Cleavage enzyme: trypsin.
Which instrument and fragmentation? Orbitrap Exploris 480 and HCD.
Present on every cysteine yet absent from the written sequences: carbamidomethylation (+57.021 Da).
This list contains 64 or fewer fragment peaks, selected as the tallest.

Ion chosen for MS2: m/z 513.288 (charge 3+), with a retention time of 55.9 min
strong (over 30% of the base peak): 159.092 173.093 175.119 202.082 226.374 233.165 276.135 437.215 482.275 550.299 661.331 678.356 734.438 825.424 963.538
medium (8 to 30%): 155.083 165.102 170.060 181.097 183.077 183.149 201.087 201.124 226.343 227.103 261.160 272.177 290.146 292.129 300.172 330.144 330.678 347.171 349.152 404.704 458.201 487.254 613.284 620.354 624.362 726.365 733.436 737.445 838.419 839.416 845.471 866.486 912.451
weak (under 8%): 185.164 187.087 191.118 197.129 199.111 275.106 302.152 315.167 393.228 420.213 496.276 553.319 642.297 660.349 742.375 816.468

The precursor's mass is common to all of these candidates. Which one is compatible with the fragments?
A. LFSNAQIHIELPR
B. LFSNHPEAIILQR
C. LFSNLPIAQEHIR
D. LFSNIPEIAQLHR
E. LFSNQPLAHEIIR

Chosen: D (LFSNIPEIAQLHR).

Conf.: confident
What each peak is: 963.538: y8, 175.119: y1, 233.165: a2, 482.275: y8^2+, 624.362: y5, 866.486: y7, 737.445: y6, 261.160: b2, 553.319: y4
Further peaks fit a co-eluting peptide: EAFQLFDR/2 at m/z 513.25, with 201.087: b2, 290.146: y2, 437.215: y3, 550.299: y4, 678.356: y5, 825.424: y6